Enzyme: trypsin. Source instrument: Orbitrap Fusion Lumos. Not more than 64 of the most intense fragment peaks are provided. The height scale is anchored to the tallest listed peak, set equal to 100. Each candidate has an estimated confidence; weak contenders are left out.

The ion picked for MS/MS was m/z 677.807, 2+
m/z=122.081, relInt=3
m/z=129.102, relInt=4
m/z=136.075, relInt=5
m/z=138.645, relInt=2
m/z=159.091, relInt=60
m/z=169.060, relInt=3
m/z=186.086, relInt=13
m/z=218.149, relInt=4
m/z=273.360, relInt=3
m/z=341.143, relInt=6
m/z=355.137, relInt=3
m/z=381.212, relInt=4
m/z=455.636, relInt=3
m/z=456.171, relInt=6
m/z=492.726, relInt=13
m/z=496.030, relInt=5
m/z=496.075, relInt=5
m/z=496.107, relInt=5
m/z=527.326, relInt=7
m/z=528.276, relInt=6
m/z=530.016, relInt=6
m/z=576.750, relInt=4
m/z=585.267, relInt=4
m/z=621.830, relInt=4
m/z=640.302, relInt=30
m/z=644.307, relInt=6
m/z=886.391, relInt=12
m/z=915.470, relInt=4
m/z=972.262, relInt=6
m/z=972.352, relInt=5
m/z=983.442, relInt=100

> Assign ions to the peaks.
y2+ +AK 218.149 | y3+ +Y 381.212 | y4+ +F 528.276 | y7+ +END 886.391 | y8+ +P 983.442 | y9++ +W 585.267 | b2+ +AN 186.086 | y1-H2O+ 129.102 | y9-NH3++ 576.750 | b2-NH3+ 169.060 | b3-NH3+ 355.137 | PEN internal 341.143 | PEND internal 456.171 | immonium Y 136.075 | immonium W 159.091

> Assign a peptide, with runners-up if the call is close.
ANWPENDFYAK, high